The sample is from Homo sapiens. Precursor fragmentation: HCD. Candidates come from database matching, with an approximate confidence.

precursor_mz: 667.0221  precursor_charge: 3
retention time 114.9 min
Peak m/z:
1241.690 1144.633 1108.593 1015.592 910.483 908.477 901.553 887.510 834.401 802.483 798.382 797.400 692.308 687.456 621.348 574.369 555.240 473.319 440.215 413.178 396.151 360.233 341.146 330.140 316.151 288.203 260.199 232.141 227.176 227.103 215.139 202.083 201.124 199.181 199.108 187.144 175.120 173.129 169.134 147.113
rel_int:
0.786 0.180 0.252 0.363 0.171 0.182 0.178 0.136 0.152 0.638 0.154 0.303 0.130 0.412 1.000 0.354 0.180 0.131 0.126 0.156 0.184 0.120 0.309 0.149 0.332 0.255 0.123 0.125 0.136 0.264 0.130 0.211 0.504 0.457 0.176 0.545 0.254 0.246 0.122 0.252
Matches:
1. SNQTVDIPENVDITLKGR (0.99)
Molecular formula: C84H143N25O31 | Calculated monoisotopic mass: 1998.0382 Da | Matched intensity: 72% | Cleavages seen: 13 of 17 | Stretches of unproven order: S1-N2, T4-I7
Peaks accounted for:
TV-CO internal: 173.129
y1: 175.120
IT-CO internal: 187.144
PE-CO internal: 199.108
TV internal: 201.124
b2: 202.083
IT internal: 215.139
PE internal: 227.103
y2: 232.141
TVD internal: 316.151
b3: 330.140
PEN internal: 341.146
y3: 360.233
b4-H2O: 413.178
PENV internal: 440.215
y4: 473.319
PENVD internal: 555.240
y5: 574.369
y11++: 621.348
y6: 687.456
y7: 802.483
y8: 901.553
y9: 1015.592
y10: 1144.633
y11: 1241.690